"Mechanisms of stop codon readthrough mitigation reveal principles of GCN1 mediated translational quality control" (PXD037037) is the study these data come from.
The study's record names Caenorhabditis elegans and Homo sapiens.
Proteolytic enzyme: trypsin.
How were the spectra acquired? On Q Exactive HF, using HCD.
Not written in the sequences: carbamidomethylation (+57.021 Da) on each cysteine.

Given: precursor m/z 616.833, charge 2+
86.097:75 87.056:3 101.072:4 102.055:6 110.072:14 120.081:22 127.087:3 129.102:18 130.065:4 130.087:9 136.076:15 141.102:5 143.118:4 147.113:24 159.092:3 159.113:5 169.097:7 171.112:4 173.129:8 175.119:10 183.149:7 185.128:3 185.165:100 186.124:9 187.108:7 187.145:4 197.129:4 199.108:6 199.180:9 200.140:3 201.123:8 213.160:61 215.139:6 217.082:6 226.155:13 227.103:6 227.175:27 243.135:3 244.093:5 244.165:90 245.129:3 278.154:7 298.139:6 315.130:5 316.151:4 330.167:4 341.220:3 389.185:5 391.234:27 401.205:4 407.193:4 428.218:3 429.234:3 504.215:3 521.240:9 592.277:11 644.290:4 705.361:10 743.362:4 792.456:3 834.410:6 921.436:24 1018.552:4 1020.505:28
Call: VIVSELANEMK
ID confidence: high, 99%
Modified residues: none
Molecular formula: C53H93N13O18S
Theoretical neutral mass: 1231.6482 Da
Intensity explained: 59%
From protein: Pumilio domain-containing protein 12 (puf-12, Q09622)
Position in protein: 531-541
Species: Caenorhabditis elegans
Neutral mass: 1231.651 Da
Order taken from the database: V1-I2
Fragment ions:
| m/z | ion |
|---|---|
| 86.097 | immonium L/I |
| 87.056 | immonium N |
| 102.055 | immonium E |
| 129.102 | y1-H2O |
| 130.087 | y1-NH3 |
| 147.113 | y1 |
| 159.113 | int. VS-CO |
| 169.097 | int. VS-H2O |
| 185.128 | int. LA |
| 185.165 | a2 |
| 187.108 | int. VS |
| 213.160 | b2 |
| 215.139 | int. EL-CO |
| 217.082 | int. SE |
| 243.135 | int. EL |
| 244.093 | int. NE |
| 278.154 | y2 |
| 298.139 | int. VSE-H2O |
| 315.130 | int. ANE |
| 316.151 | int. VSE |
| 330.167 | int. SEL |
| 389.185 | y3-H2O |
| 401.205 | int. SELA |
| 407.193 | y3 |
| 428.218 | int. ELAN |
| 429.234 | int. IVSE |
| 504.215 | y4-NH3 |
| 521.240 | y4 |
| 592.277 | y5 |
| 705.361 | y6 |
| 834.410 | y7 |
| 921.436 | y8 |
| 1020.505 | y9 |